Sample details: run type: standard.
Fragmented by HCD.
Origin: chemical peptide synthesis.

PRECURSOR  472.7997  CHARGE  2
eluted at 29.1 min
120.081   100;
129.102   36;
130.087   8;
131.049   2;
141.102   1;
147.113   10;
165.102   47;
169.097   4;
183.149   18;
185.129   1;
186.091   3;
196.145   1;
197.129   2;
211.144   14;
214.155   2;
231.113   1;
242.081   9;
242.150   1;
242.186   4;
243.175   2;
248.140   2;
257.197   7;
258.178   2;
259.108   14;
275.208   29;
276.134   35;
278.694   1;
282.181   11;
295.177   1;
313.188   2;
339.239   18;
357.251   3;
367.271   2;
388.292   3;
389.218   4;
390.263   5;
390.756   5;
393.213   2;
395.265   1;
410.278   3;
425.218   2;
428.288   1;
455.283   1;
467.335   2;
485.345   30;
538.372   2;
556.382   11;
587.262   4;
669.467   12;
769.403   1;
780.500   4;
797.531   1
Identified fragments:
y1 +K 147.113
y2 +K 275.208
y3 +I 388.292
y4 +P 485.345
y4^2+ 243.175
y5 +A 556.382
y5^2+ 278.694
y6 +L 669.467
y7 +Q 797.531
b2 +FQ 276.134
b3 +L 389.218
y1-H2O 129.102
y1-NH3 130.087
y2-H2O 257.197
y2-NH3 258.178
y4-H2O 467.335
y7-NH3 780.500
y7-NH3^2+ 390.756
b2-NH3 259.108
a2 248.140
AP-CO internal 141.102
AP internal 169.097
PI-CO internal 183.149
LA internal 185.129
PI internal 211.144
QL-CO internal 214.155
QL internal 242.150
IK internal 242.186
LAP internal 282.181
QLA internal 313.188
PIK internal 339.239
LAPI internal 395.265
APIK internal 410.278
imm(F) 120.081
Rank 1: FQLAPIKK - 0.99
Modified residues: none; Formula: C46H77N11O10; Error: -0.7 ppm; Precursor neutral mass: 943.585 Da; Order not shown by the fragments: none